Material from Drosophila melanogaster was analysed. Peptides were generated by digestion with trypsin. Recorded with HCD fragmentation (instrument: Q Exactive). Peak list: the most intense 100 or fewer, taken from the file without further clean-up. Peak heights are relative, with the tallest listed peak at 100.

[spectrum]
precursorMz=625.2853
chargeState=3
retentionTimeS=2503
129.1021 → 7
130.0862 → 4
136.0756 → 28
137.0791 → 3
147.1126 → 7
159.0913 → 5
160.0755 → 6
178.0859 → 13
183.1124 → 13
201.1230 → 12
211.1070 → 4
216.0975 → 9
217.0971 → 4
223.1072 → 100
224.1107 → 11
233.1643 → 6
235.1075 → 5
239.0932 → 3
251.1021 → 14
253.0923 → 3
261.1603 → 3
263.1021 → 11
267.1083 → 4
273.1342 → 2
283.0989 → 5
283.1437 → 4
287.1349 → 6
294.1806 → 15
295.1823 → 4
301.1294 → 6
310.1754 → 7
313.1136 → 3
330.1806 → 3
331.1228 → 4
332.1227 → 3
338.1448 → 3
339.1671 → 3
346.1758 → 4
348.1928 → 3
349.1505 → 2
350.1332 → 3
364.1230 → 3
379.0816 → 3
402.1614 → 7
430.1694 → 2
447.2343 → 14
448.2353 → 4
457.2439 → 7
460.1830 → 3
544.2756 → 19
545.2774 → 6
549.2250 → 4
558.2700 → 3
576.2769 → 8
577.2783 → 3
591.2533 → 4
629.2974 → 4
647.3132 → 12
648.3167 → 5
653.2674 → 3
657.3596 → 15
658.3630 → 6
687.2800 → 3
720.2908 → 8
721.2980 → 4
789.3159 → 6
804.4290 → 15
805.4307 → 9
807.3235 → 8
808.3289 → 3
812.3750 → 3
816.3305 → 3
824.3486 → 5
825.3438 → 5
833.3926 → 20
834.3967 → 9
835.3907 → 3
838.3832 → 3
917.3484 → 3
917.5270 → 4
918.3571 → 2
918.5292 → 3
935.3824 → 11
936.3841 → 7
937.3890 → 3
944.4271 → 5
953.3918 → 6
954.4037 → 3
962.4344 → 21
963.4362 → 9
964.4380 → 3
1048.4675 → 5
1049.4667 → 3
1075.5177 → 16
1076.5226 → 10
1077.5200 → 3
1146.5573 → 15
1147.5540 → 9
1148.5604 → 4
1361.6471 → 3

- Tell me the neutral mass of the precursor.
  (m/z − 1.00728) × 3 = 1872.834 Da.

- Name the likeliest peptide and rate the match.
  SYFDSQALEWAEHYK
Estimated confidence: near certain
Next best: none

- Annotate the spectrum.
  129.1021 [y1-H2O], 130.0862 [y1-NH3], 136.0756 [Imm-Y], 137.0791 [Imm-Y isotope], 147.1126 [y1], 159.0913 [Imm-W], 216.0975 [internal SQ], 223.1072 [a2], 224.1107 [a2 isotope], 235.1075 [internal FD-CO], 251.1021 [b2], 263.1021 [internal FD], 267.1083 [internal EH], 273.1342 [internal HY-CO], 287.1349 [internal SQA], 301.1294 [internal HY], 310.1754 [y2], 313.1136 [internal DSQ-H2O], 331.1228 [internal DSQ], 332.1227 [internal FDS-H2O], 338.1448 [internal AEH], 350.1332 [internal FDS], 402.1614 [internal DSQA], 430.1694 [internal EHY], 447.2343 [y3], 448.2353 [y3 isotope], 558.2700 [y4-H2O], 576.2769 [y4], 577.2783 [y4 isotope], 629.2974 [y5-H2O], 647.3132 [y5], 648.3167 [y5 isotope], 812.3750 [y13(2+)], 833.3926 [y6], 834.3967 [y6 isotope], 944.4271 [y7-H2O], 962.4344 [y7], 963.4362 [y7 isotope], 964.4380 [y7 2nd isotope], 1075.5177 [y8], 1076.5226 [y8 isotope], 1077.5200 [y8 2nd isotope], 1146.5573 [y9], 1147.5540 [y9 isotope], 1148.5604 [y9 2nd isotope], 1361.6471 [y11]

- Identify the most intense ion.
  What appears at m/z 223.1072 is a2, namely the first 2 residues (SY), charge 1+, minus CO.

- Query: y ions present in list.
  y1, y2, y3, y4, y5, y6, y7, y8, y9, y11 and y13.

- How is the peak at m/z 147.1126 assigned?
  The peak at m/z 147.1126 is assigned to y1, which represents the last residue (K), charge 1+.